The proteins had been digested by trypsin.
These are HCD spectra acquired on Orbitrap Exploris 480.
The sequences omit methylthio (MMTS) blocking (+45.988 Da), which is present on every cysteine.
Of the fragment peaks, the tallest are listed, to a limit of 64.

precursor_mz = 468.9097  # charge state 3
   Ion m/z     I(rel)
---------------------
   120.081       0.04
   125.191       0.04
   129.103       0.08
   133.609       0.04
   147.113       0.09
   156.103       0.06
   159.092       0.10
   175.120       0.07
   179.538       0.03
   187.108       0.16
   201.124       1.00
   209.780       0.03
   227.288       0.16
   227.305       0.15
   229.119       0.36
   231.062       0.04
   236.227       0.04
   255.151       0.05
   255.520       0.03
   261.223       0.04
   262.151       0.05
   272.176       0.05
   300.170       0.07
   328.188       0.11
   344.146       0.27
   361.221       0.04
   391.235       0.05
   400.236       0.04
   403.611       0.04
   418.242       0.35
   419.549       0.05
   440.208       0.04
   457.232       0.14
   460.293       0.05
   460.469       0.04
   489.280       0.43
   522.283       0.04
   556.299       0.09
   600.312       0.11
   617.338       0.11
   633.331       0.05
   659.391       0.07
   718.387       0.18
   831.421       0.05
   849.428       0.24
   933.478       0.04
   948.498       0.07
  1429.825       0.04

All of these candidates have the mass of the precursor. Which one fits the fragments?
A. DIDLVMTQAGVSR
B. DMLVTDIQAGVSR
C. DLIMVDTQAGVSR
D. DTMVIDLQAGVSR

A; DIDLVMTQAGVSR.

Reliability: 99%
Fragment assignments: {"201.124": "a2", "489.280": "y5", "229.119": "b2", "418.242": "y4", "344.146": "b3", "849.428": "y8", "718.387": "y7", "187.108": "internal VS", "457.232": "b4", "328.188": "internal DLV", "600.312": "y6-NH3", "617.338": "y6", "556.299": "b5", "175.120": "y1", "300.170": "y6-H2O 2+", "948.498": "y9", "831.421": "y8-H2O", "262.151": "y2", "361.221": "y3", "400.236": "y4-H2O", "522.283": "y10-H2O 2+"}